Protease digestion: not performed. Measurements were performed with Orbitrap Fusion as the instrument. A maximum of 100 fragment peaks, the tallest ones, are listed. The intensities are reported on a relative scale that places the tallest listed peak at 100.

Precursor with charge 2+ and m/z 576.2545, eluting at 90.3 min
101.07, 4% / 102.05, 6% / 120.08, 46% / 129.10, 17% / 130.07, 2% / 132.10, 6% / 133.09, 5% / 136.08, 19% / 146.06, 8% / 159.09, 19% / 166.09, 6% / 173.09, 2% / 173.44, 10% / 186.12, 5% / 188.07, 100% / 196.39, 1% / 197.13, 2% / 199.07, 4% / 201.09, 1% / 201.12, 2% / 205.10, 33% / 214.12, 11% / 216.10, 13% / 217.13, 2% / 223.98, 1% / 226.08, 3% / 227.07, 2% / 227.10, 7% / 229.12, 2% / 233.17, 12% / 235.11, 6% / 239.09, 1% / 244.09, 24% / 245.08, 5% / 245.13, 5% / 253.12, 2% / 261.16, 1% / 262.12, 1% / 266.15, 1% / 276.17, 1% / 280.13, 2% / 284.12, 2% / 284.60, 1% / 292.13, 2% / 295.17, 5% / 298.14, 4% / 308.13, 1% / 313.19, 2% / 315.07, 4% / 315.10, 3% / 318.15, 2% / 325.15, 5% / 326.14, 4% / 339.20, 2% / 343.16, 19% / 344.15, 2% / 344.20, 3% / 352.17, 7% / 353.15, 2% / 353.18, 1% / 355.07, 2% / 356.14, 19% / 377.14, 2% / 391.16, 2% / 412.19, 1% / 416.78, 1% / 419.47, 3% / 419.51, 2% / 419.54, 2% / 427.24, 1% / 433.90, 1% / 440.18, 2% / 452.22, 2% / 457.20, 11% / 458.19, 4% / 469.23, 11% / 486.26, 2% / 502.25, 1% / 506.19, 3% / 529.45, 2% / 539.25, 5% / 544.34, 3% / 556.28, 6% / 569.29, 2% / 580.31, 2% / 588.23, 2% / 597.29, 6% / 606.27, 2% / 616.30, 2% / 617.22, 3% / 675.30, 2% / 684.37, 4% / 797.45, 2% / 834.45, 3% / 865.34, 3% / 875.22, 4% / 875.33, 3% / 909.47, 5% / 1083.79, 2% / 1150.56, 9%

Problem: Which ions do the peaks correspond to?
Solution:
- y1 +W, 205.10
- y2 +F, 352.17
- b2 +NE, 244.09
- b3 +V, 343.16
- b4 +N, 457.20
- b5 +V, 556.28
- b2-H2O, 226.08
- b2-NH3, 227.07
- b3-H2O, 325.15
- b3-NH3, 326.14
- b4-NH3, 440.18
- b5-NH3, 539.25
- a2, 216.10
- int VNV, 313.19
- int VED, 344.15
- int NVED, 458.19
- immonium E, 102.05
- immonium F, 120.08
- immonium W, 159.09

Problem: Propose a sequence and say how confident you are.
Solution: NEVNVEDFW, 99%